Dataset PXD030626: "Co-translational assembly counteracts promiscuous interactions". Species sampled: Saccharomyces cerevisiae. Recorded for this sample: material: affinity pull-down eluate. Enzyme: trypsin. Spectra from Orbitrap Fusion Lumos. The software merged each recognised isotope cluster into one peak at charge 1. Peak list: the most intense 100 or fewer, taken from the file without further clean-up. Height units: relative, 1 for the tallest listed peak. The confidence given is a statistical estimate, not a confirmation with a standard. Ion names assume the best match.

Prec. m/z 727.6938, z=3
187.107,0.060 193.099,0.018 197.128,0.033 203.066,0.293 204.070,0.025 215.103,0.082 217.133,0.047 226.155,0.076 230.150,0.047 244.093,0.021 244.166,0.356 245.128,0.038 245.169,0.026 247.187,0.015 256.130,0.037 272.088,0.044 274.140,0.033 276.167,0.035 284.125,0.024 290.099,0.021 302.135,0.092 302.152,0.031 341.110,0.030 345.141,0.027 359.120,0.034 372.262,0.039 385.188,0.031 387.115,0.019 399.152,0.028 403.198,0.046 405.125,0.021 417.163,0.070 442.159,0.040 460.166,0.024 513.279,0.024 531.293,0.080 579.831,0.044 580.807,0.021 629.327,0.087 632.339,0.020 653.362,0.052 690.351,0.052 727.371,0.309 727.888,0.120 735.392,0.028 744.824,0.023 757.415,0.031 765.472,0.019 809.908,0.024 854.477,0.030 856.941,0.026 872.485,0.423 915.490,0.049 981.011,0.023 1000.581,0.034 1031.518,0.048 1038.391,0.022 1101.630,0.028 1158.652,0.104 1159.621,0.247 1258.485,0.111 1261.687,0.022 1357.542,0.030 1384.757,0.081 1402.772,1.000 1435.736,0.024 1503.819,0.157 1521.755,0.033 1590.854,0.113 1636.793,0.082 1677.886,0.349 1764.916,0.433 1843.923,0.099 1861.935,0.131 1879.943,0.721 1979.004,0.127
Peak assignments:
internal-DV-CO 187.107
b2 203.066
b2 M+1 204.070
internal-DV 215.103
internal-PF-CO 217.133
y2-H2O 226.155
internal-TK 230.150
y2 244.166
internal-PF 245.128
y2 M+1 245.169
internal-DSS-H2O 272.088
a3 274.140
b3-H2O 284.125
internal-DSS 290.099
b3 302.135
internal-PFG 302.152
y3 372.262
b4-H2O 399.152
internal-TPFG 403.198
b4 417.163
internal-PFGTK 531.293
y11^2 579.831
internal-PNTSTK 629.327
y12^2 653.362
y7-H2O 757.415
y8-H2O 854.477
y8 872.485
y19-H2O^2 981.011
y9 1000.581
y10 1101.630
y11 1158.652
y13-H2O 1384.757
y13 1402.772
y14 1503.819
y15 1590.854
y16 1677.886
y17 1764.916
y18-H2O 1861.935
y18 1879.943
y19 1979.004
Candidates:
1) SDVDSSSTPFGTKPNTSTKPK (prob. 0.99)
Error: -0.1 ppm | Matched intensity: 75% | Cleavages seen: 14 of 20 | Protein match: Nucleoporin NUP159 (NUP159, P40477) | Position in protein: 680-700 | Neutral mass: 2180.060 Da | Order not fixed by the main ion series: S1-D2, P14-T18, P20-K21